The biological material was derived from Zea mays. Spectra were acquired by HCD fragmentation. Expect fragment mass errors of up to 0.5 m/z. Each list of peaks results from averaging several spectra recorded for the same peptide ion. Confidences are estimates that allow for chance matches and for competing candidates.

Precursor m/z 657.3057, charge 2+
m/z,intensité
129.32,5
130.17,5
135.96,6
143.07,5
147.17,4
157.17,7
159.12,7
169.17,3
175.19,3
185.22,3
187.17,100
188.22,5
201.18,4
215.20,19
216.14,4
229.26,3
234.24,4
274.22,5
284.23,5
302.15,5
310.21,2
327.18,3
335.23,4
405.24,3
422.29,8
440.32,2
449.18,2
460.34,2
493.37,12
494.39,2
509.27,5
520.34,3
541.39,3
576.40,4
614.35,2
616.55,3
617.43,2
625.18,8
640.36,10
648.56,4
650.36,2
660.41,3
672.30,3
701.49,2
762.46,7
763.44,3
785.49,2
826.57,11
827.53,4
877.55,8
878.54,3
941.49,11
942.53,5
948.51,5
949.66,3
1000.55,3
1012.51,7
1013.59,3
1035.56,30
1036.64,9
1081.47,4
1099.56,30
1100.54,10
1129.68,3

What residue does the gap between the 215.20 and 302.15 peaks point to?
For a gap of 86.95, the match is serine (S), with residue mass 87.03.

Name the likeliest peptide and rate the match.
TLSADWM(ox)ASTSK (0.95)

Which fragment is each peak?
y1 147.17 | y2 234.24 | y3 335.23 | y4 422.29 | y5 493.37 | y6 640.36 | y7 826.57 | y8 941.49 | y9 1012.51 | y10 1099.56 | b2 215.20 | b3 302.15 | y10-H2O 1081.47 | b3-H2O 284.23 | a2 187.17 | a3 274.22 | a5 460.34 | imm W 159.12 | y5+i 494.39 | y7+i 827.53 | y8+i 942.53 | y9+i 1013.59 | y10+i 1100.54

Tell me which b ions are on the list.
b2 and b3.

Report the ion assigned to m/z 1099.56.
m/z 1099.56 is due to y10, that is, the last 10 residues (SADWMASTSK), charge 1+.

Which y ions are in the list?
y1, y2, y3, y4, y5, y6, y7, y8, y9 and y10.